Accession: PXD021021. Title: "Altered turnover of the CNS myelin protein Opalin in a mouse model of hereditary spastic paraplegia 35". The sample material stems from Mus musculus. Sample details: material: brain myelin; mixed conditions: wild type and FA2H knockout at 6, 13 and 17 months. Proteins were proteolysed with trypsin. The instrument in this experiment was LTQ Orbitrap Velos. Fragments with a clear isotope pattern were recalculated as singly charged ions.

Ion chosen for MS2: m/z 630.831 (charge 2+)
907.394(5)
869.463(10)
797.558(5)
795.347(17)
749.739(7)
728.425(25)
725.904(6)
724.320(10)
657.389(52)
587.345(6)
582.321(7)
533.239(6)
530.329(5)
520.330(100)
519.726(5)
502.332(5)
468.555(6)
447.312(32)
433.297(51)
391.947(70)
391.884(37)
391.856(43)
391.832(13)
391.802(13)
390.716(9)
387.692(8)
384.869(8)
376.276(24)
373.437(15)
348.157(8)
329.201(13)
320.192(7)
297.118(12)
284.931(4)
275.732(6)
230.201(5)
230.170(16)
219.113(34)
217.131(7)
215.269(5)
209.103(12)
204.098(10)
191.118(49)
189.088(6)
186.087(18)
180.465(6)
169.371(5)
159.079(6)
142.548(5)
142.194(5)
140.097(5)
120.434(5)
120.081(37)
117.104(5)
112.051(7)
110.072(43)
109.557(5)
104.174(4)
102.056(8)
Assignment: AFEGQAHSGK(+229.16) 99%
Mods: a TMT 6/10/11-plex tag on K10 | Monoisotopic mass: 1259.6461 Da | Explained intensity: 50% | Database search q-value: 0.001 | Protein: Solute carrier family 2, facilitated glucose transporter member 3 (Slc2a3, P32037) | Location: 464-473 | Organism: Mus musculus | Observed mass: 1259.647 Da | Residues whose order the peaks leave open: A1-F2, G4-Q5
Fragment ions: 376.28 -> y1, 433.30 -> y2, 520.33 -> y3, 657.39 -> y4, 728.43 -> y5, 219.11 -> b2, 348.16 -> b3, 533.24 -> b5, 191.12 -> a2, 186.09 -> int GQ, 209.10 -> int AH, 102.06 -> imm E, 110.07 -> imm H, 120.08 -> imm F, 230.17 -> tag ion